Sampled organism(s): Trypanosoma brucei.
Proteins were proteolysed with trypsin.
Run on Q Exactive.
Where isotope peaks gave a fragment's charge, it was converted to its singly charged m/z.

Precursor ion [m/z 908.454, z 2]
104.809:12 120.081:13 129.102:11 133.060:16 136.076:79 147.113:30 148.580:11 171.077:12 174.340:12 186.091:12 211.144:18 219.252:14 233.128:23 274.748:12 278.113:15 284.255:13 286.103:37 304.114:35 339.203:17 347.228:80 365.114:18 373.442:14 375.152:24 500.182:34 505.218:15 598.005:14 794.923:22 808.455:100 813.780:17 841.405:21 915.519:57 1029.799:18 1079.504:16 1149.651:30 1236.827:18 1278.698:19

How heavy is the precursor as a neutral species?
Evaluating 2 × (m/z − 1.00728) gives 1814.893 Da.

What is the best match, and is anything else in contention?
STDAYEELVANYISLK, probability 0.99

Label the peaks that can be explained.
mz,ion
147.113,y1 +K
347.228,y3 +SL
808.455,y7
1149.651,y10 +ELV
1278.698,y11 +E
304.114,b3 +STD
375.152,b4 +A
1079.504,b10
129.102,y1-H2O
171.077,b2-H2O
286.103,b3-H2O
278.113,NY internal
136.076,immonium Y

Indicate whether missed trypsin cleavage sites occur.
No.